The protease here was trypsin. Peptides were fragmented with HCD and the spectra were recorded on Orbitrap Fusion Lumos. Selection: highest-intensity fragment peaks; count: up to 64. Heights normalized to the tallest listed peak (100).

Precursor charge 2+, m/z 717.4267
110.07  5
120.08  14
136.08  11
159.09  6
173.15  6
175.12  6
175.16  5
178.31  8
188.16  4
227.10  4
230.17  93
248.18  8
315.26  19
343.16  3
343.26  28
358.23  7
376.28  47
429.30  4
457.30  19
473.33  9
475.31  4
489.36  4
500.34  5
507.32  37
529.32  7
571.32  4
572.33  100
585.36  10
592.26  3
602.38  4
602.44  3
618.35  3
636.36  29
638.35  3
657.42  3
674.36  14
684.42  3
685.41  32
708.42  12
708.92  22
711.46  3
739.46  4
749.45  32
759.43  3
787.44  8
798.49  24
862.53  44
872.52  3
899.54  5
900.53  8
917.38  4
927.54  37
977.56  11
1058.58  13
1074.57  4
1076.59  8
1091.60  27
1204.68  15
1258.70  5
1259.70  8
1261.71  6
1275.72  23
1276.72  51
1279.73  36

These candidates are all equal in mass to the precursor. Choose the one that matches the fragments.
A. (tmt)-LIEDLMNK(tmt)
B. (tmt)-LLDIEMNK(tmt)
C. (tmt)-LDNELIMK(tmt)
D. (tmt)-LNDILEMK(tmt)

D, that is, (tmt)-LNDILEMK(tmt).

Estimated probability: 99%
Peaks accounted for: 230.17 intact tag | 315.26 a1 | 343.16 NDI internal | 343.26 b1 | 376.28 y1 | 429.30 a2 | 457.30 b2 | 507.32 y2 | 572.33 b3 | 618.35 y3-H2O | 636.36 y3 | 657.42 a4 | 685.41 b4 | 708.42 p-H2O^2 | 708.92 p-NH3^2 | 749.45 y4 | 798.49 b5 | 862.53 y5 | 899.54 a6 | 927.54 b6 | 977.56 y6 | 1058.58 b7 | 1074.57 y7-NH3 | 1091.60 y7